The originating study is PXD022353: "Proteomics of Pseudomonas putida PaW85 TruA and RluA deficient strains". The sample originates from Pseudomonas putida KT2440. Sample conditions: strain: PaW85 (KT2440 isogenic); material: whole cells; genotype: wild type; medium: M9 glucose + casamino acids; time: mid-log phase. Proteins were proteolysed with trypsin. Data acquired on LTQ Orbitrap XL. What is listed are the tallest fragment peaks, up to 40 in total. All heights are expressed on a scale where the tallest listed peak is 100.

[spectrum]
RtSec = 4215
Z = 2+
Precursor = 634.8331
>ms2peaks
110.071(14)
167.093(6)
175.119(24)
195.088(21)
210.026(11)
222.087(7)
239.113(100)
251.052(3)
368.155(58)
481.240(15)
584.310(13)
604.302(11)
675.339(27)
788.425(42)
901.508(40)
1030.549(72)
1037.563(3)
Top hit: THEIIASNLDR, near certain
Monoisotopic mass: 1267.6521 Da; Precursor mass error: -0.3 ppm; Matched intensity: 89%; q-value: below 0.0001; Protein: tRNA uridine 5-carboxymethylaminomethyl modification enzyme MnmG (mnmG, Q88RW8); Location: 252-262; Species: Pseudomonas putida
Assignments: {"immonium H": 110.071, "y1": 175.119, "b2": 239.113, "b3": 368.155, "b4": 481.240, "y10²⁺": 584.310, "y5": 604.302, "y6": 675.339, "y7": 788.425, "y8": 901.508, "y9": 1030.549}